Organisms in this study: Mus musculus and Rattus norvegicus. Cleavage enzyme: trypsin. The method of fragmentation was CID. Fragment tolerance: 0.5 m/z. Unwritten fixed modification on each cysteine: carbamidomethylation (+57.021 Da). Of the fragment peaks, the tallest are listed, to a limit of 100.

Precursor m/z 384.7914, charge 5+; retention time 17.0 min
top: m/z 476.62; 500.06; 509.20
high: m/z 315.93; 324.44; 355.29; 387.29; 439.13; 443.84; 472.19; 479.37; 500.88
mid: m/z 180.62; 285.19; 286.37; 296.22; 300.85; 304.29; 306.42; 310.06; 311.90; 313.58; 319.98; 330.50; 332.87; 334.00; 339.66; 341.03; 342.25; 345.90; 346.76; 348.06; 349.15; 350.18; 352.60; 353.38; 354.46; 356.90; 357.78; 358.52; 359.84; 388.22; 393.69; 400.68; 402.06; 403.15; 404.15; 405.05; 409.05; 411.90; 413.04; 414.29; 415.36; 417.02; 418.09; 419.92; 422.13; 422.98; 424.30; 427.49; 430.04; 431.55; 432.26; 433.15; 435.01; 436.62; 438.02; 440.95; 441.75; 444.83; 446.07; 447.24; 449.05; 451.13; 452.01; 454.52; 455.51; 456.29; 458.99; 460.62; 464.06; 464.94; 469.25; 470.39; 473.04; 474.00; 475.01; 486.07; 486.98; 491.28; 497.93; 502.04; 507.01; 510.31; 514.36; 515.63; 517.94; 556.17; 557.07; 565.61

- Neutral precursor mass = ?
  Computed: 1918.921 Da. Method: (m/z − 1.00728) × 5.

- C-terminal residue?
  It is arginine (R).

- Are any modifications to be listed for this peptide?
  Modified: yes (oxidation on M11).

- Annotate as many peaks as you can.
  304.29: y2 | 432.26: y3 | 443.84: y7++ | 479.37: y8++ | 517.94: b9++

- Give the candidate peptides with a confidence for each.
  QKYPHHATAIM[Oxidation]GHQER (0.99)